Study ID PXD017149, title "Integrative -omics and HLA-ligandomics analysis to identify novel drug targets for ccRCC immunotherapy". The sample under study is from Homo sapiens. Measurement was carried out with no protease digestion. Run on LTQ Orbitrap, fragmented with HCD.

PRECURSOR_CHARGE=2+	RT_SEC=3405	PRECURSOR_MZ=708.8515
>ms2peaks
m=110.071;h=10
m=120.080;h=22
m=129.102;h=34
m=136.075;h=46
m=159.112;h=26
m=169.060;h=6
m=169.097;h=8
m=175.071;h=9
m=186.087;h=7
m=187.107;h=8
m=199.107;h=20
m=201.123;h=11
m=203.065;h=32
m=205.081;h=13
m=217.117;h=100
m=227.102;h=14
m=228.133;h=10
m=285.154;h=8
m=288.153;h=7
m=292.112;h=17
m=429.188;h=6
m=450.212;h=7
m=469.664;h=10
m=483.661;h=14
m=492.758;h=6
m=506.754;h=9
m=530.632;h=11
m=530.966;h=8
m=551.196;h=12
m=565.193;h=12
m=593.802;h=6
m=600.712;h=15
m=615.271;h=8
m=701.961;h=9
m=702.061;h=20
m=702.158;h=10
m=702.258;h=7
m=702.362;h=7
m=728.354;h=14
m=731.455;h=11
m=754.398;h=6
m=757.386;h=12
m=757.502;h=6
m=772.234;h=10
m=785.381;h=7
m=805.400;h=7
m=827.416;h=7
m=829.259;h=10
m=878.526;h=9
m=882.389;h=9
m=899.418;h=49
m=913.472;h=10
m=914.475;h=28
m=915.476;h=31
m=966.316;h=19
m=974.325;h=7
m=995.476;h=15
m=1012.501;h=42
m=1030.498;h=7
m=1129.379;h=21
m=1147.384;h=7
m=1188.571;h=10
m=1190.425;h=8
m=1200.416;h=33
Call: ANGDKEIGNIISDA
Probability: 99%
Other possibilities: n/a
Theoretical neutral mass: 1415.6892 Da
Mass error: -0.6 ppm
Backbone bonds with an ion: 8 of 13
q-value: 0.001
Species: Homo sapiens
Neutral mass: 1415.688 Da
Order taken from the database: A1-N2, G3-E6, D13-A14
Interpreted peaks: 899.418 b9+, 1012.501 b10+, 292.112 y3+, 995.476 b10-NH3+, 728.354 b7+, 205.081 y2+, 757.386 a8+, 882.389 b9-NH3+, 506.754 b10++, 285.154 internal IGN, 615.271 b6+, 785.381 b8+, 450.212 b9++, 186.087 b2+, 169.060 b2-NH3+